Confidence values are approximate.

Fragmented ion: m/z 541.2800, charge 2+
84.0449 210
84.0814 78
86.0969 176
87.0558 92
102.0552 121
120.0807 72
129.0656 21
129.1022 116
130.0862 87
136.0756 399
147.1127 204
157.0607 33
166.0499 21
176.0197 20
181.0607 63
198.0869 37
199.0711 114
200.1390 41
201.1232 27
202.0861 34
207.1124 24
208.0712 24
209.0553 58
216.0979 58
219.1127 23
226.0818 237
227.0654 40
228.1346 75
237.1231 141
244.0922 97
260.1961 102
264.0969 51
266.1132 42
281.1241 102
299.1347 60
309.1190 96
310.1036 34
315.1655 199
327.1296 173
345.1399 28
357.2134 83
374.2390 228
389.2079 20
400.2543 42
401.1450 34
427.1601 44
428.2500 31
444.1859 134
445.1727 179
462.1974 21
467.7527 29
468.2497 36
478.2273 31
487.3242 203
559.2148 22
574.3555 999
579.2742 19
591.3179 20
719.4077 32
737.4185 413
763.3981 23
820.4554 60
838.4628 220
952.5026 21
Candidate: ENTYSLNIK - 99%
PTMs: none
Monoisotopic mass: 1080.5451 Da
Precursor error: +0.3 ppm
Share of listed intensity explained: 75%
Bonds covered: 8 of 8
Organism: Flavobacterium johnsoniae
Residues the ladder does not order: none
Ions assigned: 574.3555 (y5); 737.4185 (y6); 136.0756 (imm. Y); 226.0818 (b2-H2O); 374.2390 (y3); 838.4628 (y7); 84.0449 (imm. E-H2O); 147.1127 (y1); 487.3242 (y4); 315.1655 (int. SLN); 86.0969 (imm. L/I); 327.1296 (b3-H2O); 102.0552 (a1); 129.1022 (y1-H2O); 260.1961 (y2); 244.0922 (b2); 87.0558 (imm. N); 130.0862 (y1-NH3); 357.2134 (y3-NH3); 84.0814 (imm. K-NH3); 228.1346 (int. LN); 820.4554 (y7-H2O); 216.0979 (a2); 200.1390 (int. LN-CO); 227.0654 (b2-NH3); 719.4077 (y6-H2O); 428.2500 (int. SLNI); 478.2273 (int. YSLN); 467.7527 (y8-H2O^2); 345.1399 (b3); 201.1232 (int. SL); 952.5026 (y8)

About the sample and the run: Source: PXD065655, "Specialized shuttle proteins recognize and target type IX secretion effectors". Sampled organism(s): Flavobacterium johnsoniae. Sample details: strain: CJ1827 (streptomycin-resistant derivative of ATCC 17061); material: cell lysate; medium: Casitone Yeast Extract (CYE); extract: anti-GFP co-immunoprecipitation after DSSO cross-linking. Protease: trypsin. For these measurements the instrument was Q Exactive Plus. Fragment peaks have been charge-reduced to 1+ wherever their charge could be determined.